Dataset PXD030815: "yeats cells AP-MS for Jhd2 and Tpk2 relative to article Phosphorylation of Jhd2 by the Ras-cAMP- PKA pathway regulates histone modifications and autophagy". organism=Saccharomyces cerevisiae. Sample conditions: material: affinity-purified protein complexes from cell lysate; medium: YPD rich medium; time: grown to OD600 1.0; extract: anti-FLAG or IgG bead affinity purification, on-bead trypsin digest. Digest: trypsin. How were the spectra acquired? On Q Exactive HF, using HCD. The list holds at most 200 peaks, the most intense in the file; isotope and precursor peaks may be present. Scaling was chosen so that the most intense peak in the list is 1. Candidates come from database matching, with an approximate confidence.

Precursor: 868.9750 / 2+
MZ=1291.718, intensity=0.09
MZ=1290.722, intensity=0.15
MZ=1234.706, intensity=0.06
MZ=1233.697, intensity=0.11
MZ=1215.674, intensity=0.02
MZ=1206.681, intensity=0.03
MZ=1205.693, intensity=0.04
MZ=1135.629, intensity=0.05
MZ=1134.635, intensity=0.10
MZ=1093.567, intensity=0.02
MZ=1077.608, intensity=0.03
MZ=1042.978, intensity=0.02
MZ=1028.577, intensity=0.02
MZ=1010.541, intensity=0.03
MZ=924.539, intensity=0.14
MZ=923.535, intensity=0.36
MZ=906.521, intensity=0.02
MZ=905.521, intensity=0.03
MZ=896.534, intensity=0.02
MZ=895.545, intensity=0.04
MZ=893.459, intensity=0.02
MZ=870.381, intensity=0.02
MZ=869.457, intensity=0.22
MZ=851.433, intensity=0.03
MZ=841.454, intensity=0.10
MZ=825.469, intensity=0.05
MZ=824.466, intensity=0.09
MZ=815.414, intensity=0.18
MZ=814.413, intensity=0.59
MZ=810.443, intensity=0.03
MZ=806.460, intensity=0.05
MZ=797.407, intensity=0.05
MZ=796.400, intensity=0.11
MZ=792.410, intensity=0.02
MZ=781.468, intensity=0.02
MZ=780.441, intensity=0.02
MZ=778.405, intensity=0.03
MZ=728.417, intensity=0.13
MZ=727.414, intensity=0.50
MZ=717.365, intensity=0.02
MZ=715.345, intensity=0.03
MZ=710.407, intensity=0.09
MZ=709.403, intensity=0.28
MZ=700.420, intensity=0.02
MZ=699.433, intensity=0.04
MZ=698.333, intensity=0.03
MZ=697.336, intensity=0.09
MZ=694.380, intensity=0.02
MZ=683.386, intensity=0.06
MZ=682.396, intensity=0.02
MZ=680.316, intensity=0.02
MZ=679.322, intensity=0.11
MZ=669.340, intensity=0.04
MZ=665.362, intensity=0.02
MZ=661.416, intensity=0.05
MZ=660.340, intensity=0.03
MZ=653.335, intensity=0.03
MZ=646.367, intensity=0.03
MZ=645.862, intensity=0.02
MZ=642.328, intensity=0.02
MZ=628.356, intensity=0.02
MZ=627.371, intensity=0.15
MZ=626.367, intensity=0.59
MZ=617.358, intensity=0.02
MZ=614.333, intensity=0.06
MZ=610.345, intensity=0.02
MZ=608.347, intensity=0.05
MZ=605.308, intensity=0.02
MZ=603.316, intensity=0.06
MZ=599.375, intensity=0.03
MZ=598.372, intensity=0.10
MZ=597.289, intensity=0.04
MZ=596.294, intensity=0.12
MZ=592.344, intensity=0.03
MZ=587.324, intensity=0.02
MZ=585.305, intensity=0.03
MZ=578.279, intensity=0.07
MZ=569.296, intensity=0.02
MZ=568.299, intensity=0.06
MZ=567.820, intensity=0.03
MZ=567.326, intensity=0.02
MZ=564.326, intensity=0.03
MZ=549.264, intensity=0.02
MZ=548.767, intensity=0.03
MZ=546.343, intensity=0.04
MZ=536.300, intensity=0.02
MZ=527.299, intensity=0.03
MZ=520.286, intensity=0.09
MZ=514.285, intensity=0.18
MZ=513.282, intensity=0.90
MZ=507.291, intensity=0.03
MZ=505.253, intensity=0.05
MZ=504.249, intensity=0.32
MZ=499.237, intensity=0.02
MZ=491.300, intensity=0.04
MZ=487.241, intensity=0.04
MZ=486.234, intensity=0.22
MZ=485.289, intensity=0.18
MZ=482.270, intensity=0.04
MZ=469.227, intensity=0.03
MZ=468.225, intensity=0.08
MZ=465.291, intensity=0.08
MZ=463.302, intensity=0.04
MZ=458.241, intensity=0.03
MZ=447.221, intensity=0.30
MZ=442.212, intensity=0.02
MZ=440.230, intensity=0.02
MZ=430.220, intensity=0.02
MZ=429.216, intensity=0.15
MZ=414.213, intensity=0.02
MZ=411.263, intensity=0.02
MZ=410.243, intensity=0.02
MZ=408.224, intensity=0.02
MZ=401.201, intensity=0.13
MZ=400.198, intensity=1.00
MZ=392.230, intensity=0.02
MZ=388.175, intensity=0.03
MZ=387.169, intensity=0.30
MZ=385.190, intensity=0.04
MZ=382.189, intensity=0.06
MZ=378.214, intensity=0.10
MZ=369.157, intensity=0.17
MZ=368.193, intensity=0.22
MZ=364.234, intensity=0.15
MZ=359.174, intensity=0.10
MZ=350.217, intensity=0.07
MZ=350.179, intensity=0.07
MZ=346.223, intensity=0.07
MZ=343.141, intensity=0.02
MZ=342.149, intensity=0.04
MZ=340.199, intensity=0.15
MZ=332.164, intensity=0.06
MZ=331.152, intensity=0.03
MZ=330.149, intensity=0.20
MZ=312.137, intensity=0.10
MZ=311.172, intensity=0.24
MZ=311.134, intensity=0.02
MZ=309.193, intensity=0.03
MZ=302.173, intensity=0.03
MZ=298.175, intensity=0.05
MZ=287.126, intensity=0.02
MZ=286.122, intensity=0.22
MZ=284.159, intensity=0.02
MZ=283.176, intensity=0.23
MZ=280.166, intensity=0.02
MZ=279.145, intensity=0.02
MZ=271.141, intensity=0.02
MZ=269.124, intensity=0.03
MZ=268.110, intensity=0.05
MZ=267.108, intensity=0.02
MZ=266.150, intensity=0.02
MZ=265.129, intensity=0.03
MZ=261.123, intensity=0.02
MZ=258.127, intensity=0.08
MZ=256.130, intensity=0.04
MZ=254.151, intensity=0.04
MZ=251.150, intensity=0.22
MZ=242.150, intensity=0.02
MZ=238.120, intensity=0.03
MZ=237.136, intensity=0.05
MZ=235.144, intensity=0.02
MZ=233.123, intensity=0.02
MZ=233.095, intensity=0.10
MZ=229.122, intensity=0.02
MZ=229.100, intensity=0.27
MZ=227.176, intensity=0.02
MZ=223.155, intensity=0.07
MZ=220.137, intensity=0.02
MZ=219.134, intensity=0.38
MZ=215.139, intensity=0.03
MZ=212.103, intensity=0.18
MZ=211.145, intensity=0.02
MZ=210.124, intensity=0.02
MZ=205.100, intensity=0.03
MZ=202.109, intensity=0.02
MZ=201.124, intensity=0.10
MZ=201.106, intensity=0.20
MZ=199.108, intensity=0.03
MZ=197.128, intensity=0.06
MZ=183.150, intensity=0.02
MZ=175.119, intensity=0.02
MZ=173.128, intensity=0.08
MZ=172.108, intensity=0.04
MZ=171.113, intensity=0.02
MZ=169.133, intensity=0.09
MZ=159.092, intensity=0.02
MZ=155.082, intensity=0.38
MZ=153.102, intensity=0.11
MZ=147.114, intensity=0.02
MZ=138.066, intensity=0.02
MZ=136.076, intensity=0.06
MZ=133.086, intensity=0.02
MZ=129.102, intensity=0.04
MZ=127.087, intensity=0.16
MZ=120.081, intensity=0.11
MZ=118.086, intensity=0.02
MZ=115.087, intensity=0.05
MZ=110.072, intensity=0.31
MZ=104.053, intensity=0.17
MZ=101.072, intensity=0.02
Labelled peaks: 104.05 Imm-M, 110.07 Imm-H, 118.09 y1, 127.09 internal-PG-CO, 136.08 Imm-Y, 155.08 internal-PG, 169.13 internal-PV-CO, 171.11 internal-TP-CO, 197.13 internal-PV, 199.11 internal-TP, 201.11 internal-PM-CO, 201.12 y2-H2O, 202.11 internal-PM-CO M+1, 205.10 internal-MT-CO, 212.10 internal-PGG, 215.14 internal-IT, 219.13 y2, 220.14 y2 M+1, 223.16 internal-HL-CO, 227.18 internal-LI, 229.10 internal-PM, 233.10 internal-MT, 235.14 a2, 237.14 internal-VH, 251.15 internal-HL, 254.15 internal-VPG, 271.14 internal-GGVG, 280.17 internal-TPV-H2O, 286.12 internal-GPM, 287.13 internal-GPM M+1, 298.18 internal-TPV, 311.17 internal-VPGG, 312.14 internal-PMT-H2O, 330.15 internal-PMT, 331.15 internal-PMT M+1, 332.16 y3-H2O, 350.18 y3, 350.22 internal-VHL, 364.23 internal-HLI, 368.19 internal-PGGVG, 382.19 b3-H2O, 385.19 internal-VGPM, 387.17 internal-GPMT, 388.18 internal-GPMT M+1, 400.20 b3, 401.20 b3 M+1, 408.22 internal-PVPGG, 411.26 internal-ITPV, 429.22 y4-H2O, 430.22 y4-H2O M+1, 463.30 internal-VHLI, 485.29 a4, 486.23 y5-H2O, 487.24 y5-H2O M+1, 504.25 y5, 505.25 y5 M+1, 507.29 internal-PVPGGV, 513.28 b4, 514.29 b4 M+1, 567.82 b11 2+, 585.31 y6-H2O, 598.37 a5, 599.38 a5 M+1, 603.32 y6, 617.36 b12 2+, 626.37 b5, 627.37 b5 M+1, 642.33 y7-H2O, 645.86 b13 2+, 660.34 y7, 709.40 b6-H2O, 710.41 b6-H2O M+1, 717.37 y8, 727.41 b6, 728.42 b6 M+1, 796.40 y9-H2O, 797.41 y9-H2O M+1, 806.46 b7-H2O, 814.41 y9, 815.41 y9 M+1, 824.47 b7, 825.47 b7 M+1, 895.55 a8, 905.52 b8-H2O, 906.52 b8-H2O M+1, 923.54 b8, 924.54 b8 M+1, 1010.54 y11, 1077.61 b10, 1093.57 y12-H2O, 1134.64 b11, 1135.63 b11 M+1, 1233.70 b12, 1234.71 b12 M+1, 1290.72 b13, 1291.72 b13 M+1
Best hit: YVHLITPVPGGVGPMTV 99%
Precursor error: +1.3 ppm
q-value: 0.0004
Species: Saccharomyces cerevisiae
Peptide ends: one end was not made by the enzyme